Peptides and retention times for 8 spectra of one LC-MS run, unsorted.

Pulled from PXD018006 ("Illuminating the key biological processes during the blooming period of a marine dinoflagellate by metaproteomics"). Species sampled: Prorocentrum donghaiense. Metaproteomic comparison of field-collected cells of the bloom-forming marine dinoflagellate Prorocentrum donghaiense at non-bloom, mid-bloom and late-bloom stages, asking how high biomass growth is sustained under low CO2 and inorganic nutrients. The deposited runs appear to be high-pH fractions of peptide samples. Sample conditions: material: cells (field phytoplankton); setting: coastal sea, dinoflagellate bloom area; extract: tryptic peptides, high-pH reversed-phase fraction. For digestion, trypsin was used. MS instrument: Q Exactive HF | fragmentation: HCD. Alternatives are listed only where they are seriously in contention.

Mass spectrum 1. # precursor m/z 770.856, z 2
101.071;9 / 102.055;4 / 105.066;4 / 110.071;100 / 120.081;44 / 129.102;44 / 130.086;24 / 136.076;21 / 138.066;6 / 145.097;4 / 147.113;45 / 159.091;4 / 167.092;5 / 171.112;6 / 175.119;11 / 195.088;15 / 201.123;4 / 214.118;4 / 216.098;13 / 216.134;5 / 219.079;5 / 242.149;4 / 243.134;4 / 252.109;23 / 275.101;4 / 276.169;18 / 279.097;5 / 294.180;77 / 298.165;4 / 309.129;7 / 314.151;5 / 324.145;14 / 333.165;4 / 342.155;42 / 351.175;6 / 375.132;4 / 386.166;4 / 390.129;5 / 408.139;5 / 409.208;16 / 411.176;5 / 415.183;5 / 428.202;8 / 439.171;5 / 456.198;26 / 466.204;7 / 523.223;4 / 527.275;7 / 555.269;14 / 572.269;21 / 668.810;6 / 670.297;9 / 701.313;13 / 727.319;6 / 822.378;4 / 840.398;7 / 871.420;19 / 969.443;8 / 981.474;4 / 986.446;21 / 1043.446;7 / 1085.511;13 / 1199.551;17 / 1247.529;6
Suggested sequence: FGHNVDGIEYDFK
Reliability: 0.99
What each peak is:
| m/z | ion |
|---|---|
| 102.06 | E immonium |
| 110.07 | H immonium |
| 120.08 | F immonium |
| 129.10 | y1-18 |
| 130.09 | y1-17 |
| 136.08 | Y immonium |
| 147.11 | y1 |
| 167.09 | internal GH-28 |
| 171.11 | internal GI |
| 195.09 | internal GH |
| 214.12 | internal NV |
| 243.13 | internal IE |
| 252.11 | internal HN |
| 276.17 | y2-18 |
| 279.10 | internal YD |
| 294.18 | y2 |
| 309.13 | internal GHN |
| 324.15 | b3-18 |
| 342.16 | b3 |
| 351.18 | internal HNV |
| 386.17 | internal NVDG |
| 390.13 | internal EYD-18 |
| 408.14 | internal EYD |
| 409.21 | y3 |
| 415.18 | internal DGIE |
| 428.20 | a4 |
| 439.17 | b4-17 |
| 456.20 | b4 |
| 466.20 | internal HNVD |
| 527.28 | a5 |
| 555.27 | b5 |
| 572.27 | y4 |
| 668.81 | y11(2+) |
| 670.30 | b6 |
| 701.31 | y5 |
| 727.32 | b7 |
| 840.40 | b8 |
| 871.42 | y7 |
| 969.44 | b9 |
| 986.45 | y8 |
| 1085.51 | y9 |
| 1199.55 | y10 |
| 1247.53 | b11 |
RT: 32.4 min

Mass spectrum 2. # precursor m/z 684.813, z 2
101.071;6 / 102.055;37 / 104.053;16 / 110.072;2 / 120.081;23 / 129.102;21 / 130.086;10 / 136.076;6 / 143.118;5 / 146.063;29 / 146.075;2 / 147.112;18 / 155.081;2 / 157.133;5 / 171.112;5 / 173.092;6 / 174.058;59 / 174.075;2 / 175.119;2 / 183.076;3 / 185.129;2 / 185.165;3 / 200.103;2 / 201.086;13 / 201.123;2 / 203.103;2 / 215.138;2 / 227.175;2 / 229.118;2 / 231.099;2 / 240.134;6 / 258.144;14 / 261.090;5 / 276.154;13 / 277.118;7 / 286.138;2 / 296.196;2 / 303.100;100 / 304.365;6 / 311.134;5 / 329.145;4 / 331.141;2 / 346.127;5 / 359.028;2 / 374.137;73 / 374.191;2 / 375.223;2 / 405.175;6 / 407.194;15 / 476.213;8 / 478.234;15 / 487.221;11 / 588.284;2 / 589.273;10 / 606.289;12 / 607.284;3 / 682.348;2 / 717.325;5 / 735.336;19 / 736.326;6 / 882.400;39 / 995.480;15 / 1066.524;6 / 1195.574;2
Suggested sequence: [Acetyl]-MEALFEQAMEK
Reliability: 0.99
What each peak is:
| m/z | ion |
|---|---|
| 101.07 | Q immonium |
| 102.06 | E immonium |
| 104.05 | M immonium |
| 120.08 | F immonium |
| 129.10 | y1-18 |
| 130.09 | y1-17 |
| 146.06 | a1 |
| 147.11 | y1 |
| 157.13 | internal AL-28 |
| 173.09 | internal EA-28 |
| 174.06 | b1 |
| 183.08 | internal EA-18 |
| 185.13 | internal AL |
| 200.10 | internal QA |
| 201.09 | internal EA |
| 258.14 | y2-18 |
| 261.09 | internal ME |
| 276.15 | y2 |
| 277.12 | internal FE |
| 303.10 | b2 |
| 311.13 | internal EQA-18 |
| 329.15 | internal EQA |
| 331.14 | internal QAM |
| 374.14 | b3 |
| 405.18 | internal FEQ |
| 407.19 | y3 |
| 476.21 | internal FEQA |
| 478.23 | y4 |
| 487.22 | b4 |
| 588.28 | y5-18 |
| 606.29 | y5 |
| 717.33 | y6-18 |
| 735.34 | y6 |
| 882.40 | y7 |
| 995.48 | y8 |
| 1066.52 | y9 |
| 1195.57 | y10 |
RT: 56.1 min

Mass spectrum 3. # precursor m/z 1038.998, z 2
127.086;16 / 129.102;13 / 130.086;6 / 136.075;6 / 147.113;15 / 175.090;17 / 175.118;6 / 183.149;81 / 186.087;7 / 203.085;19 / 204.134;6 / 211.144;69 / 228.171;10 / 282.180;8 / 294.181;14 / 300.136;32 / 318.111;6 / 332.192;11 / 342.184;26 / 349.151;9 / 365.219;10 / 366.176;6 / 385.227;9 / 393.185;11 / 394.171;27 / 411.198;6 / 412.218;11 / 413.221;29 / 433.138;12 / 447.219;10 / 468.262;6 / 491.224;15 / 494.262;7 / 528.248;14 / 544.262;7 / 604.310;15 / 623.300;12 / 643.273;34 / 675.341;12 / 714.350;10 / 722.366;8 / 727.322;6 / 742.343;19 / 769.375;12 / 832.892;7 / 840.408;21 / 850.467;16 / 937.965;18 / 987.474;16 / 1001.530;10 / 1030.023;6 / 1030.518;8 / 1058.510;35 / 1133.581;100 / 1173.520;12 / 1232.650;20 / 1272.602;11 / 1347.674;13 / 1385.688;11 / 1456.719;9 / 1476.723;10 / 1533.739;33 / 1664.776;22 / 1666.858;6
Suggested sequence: AMPIMGEDVPADKVEEAFK
Reliability: 0.99
What each peak is:
| m/z | ion |
|---|---|
| 129.10 | y1-18 |
| 130.09 | y1-17 |
| 147.11 | y1 |
| 175.09 | a2 |
| 203.09 | b2 |
| 294.18 | y2 |
| 300.14 | b3 |
| 318.11 | internal MGE |
| 342.18 | internal MPI |
| 365.22 | y3 |
| 385.23 | a4 |
| 412.22 | internal PADK |
| 413.22 | b4 |
| 433.14 | internal MGED |
| 494.26 | y4 |
| 528.25 | internal PIMGE |
| 544.26 | b5 |
| 623.30 | y5 |
| 643.27 | internal PIMGED |
| 722.37 | y6 |
| 832.89 | y15(2+) |
| 850.47 | y7 |
| 937.97 | y17(2+) |
| 1133.58 | y10 |
| 1232.65 | y11 |
| 1347.67 | y12 |
| 1476.72 | y13 |
| 1533.74 | y14 |
| 1664.78 | y15 |
RT: 42.0 min

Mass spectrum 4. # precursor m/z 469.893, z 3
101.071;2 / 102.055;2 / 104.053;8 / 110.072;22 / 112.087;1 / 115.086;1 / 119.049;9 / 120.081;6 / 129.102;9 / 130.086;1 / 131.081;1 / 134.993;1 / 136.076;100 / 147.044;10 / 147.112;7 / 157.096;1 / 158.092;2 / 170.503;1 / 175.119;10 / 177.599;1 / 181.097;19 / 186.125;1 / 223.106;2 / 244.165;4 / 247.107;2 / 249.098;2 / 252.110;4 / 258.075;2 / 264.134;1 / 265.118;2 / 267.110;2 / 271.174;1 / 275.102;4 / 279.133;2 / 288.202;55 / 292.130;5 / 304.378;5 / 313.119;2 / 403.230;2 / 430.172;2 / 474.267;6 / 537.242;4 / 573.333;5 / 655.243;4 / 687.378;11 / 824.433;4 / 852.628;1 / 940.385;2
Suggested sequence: YQYEHNVADLR
Reliability: 0.99
What each peak is:
| m/z | ion |
|---|---|
| 101.07 | Q immonium |
| 102.06 | E immonium |
| 110.07 | H immonium |
| 112.09 | R-17 immonium |
| 136.08 | Y immonium |
| 158.09 | y1-17 |
| 175.12 | y1 |
| 249.10 | internal EH-18 |
| 252.11 | internal HN |
| 264.13 | a2 |
| 267.11 | internal EH |
| 271.17 | y2-17 |
| 275.10 | b2-17 |
| 288.20 | y2 |
| 292.13 | b2 |
| 403.23 | y3 |
| 430.17 | internal YEH |
| 474.27 | y4 |
| 573.33 | y5 |
| 687.38 | y6 |
| 824.43 | y7 |
RT: 23.3 min

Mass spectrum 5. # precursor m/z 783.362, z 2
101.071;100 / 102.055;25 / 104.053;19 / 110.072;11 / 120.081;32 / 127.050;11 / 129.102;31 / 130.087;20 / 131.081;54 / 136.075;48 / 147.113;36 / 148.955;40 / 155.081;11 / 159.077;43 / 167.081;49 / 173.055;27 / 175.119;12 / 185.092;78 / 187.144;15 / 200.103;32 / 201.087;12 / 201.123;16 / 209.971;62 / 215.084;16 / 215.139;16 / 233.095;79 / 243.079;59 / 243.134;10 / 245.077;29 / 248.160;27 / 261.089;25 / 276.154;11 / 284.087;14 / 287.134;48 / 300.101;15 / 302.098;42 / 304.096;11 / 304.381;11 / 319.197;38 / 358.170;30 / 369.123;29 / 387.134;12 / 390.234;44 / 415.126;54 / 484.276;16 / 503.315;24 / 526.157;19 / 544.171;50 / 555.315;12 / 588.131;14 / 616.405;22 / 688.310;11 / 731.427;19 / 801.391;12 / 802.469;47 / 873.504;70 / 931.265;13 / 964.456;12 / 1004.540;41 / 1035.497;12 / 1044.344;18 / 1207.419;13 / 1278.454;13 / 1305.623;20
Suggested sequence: EMGDEMAADLLAATK
Reliability: 0.99
What each peak is:
| m/z | ion |
|---|---|
| 102.06 | a1 |
| 104.05 | M immonium |
| 129.10 | y1-18 |
| 130.09 | y1-17 |
| 147.11 | y1 |
| 233.10 | a2 |
| 243.08 | b2-18 |
| 248.16 | y2 |
| 261.09 | b2 |
| 284.09 | internal GDE-18 |
| 300.10 | b3-18 |
| 302.10 | internal GDE |
| 304.10 | internal MGD |
| 319.20 | y3 |
| 390.23 | y4 |
| 415.13 | b4-18 |
| 503.32 | y5 |
| 544.17 | b5-18 |
| 616.41 | y6 |
| 731.43 | y7 |
| 802.47 | y8 |
| 873.50 | y9 |
| 1004.54 | y10 |
| 1305.62 | y13 |
RT: 47.5 min

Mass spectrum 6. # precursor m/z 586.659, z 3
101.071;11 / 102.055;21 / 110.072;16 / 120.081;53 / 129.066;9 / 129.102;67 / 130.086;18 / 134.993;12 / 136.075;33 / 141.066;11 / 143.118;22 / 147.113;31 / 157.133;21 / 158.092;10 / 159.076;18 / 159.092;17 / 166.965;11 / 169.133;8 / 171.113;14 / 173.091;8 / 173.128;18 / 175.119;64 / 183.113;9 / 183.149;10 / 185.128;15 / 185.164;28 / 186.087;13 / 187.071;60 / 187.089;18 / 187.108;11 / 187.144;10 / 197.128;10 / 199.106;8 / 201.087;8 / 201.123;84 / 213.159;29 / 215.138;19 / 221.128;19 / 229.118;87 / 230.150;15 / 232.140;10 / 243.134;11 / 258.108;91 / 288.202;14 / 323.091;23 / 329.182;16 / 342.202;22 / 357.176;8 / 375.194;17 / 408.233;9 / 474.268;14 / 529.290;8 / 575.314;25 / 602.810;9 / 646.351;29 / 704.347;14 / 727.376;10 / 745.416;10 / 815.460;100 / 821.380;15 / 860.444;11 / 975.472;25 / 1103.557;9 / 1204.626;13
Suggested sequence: VEIVITKDDVATVAER
Reliability: 0.99
What each peak is:
| m/z | ion |
|---|---|
| 102.06 | E immonium |
| 158.09 | y1-17 |
| 175.12 | y1 |
| 201.12 | a2 |
| 229.12 | b2 |
| 342.20 | b3 |
| 375.19 | y3 |
| 474.27 | y4 |
| 575.31 | y5 |
| 602.81 | y11(2+) |
| 646.35 | y6 |
| 745.42 | y7 |
| 860.44 | y8 |
| 975.47 | y9 |
| 1103.56 | y10 |
| 1204.63 | y11 |
RT: 34.1 min

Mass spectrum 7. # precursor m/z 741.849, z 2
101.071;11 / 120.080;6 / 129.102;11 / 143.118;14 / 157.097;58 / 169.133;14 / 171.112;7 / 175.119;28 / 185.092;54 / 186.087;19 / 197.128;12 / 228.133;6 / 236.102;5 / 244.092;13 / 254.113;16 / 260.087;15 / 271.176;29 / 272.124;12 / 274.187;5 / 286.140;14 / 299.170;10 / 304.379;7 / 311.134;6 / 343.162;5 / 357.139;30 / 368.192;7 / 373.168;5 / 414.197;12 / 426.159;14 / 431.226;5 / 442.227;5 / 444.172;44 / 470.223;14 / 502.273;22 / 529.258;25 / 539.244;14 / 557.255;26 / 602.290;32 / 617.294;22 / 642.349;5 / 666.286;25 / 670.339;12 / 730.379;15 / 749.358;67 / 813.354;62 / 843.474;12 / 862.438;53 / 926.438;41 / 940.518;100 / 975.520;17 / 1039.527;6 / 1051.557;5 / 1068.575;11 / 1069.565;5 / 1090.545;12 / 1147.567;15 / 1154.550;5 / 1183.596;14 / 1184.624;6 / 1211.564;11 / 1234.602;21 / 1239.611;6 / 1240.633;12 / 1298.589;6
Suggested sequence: SPSGDIIFGGETM[Oxidation]R
Reliability: 0.99
What each peak is:
| m/z | ion |
|---|---|
| 120.08 | F immonium |
| 157.10 | a2 |
| 175.12 | y1 |
| 185.09 | b2 |
| 244.09 | internal GGE |
| 254.11 | b3-18 |
| 260.09 | internal SGD |
| 272.12 | b3 |
| 286.14 | internal GDI |
| 311.13 | b4-18 |
| 357.14 | internal PSGD |
| 426.16 | b5-18 |
| 444.17 | b5 |
| 470.22 | internal PSGDI |
| 529.26 | a6 |
| 539.24 | b6-18 |
| 557.26 | b6 |
| 602.29 | y6-64 |
| 642.35 | a7 |
| 666.29 | y6 |
| 670.34 | b7 |
| 749.36 | y7-64 |
| 813.35 | y7 |
| 862.44 | y8-64 |
| 926.44 | y8 |
| 975.52 | y9-64 |
| 1039.53 | y9 |
| 1090.55 | y10-64 |
| 1147.57 | y11-64 |
| 1154.55 | y10 |
| 1211.56 | y11 |
| 1234.60 | y12-64 |
RT: 32.3 min

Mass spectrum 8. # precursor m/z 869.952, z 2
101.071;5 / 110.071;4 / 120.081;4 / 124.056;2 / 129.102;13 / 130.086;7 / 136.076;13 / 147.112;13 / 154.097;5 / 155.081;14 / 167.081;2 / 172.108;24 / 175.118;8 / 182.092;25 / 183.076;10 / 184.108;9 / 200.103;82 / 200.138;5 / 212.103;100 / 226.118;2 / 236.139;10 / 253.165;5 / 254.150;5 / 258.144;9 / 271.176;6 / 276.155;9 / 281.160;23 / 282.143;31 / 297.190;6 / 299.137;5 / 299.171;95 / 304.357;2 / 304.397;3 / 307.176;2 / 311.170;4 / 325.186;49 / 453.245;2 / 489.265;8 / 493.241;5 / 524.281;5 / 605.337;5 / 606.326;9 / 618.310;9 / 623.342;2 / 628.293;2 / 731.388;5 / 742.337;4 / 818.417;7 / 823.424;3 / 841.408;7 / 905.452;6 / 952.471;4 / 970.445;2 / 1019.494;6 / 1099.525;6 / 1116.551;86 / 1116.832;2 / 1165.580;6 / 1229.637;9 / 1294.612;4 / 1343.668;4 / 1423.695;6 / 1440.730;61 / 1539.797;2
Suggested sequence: QAVPNLPNSSIENVEK
Reliability: 0.99
What each peak is:
| m/z | ion |
|---|---|
| 101.07 | a1 |
| 129.10 | y1-18 |
| 130.09 | y1-17 |
| 147.11 | y1 |
| 172.11 | a2 |
| 182.09 | b2-18 |
| 183.08 | b2-17 |
| 184.11 | internal PN-28 |
| 200.10 | b2 |
| 212.10 | internal PN |
| 258.14 | y2-18 |
| 271.18 | a3 |
| 276.16 | y2 |
| 281.16 | b3-18 |
| 282.14 | b3-17 |
| 299.14 | internal PNS |
| 299.17 | b3 |
| 311.17 | internal VPN |
| 325.19 | internal PNL |
| 489.27 | y4 |
| 493.24 | b5-17 |
| 605.34 | b6-18 |
| 606.33 | b6-17 |
| 618.31 | y5 |
| 623.34 | b6 |
| 628.29 | internal PNSSIE |
| 731.39 | y6 |
| 818.42 | y7 |
| 905.45 | y8 |
| 1019.49 | y9 |
| 1099.53 | y10-17 |
| 1116.55 | y10 |
| 1229.64 | y11 |
| 1343.67 | y12 |
| 1423.70 | y13-17 |
| 1440.73 | y13 |
| 1539.80 | y14 |
RT: 31.5 min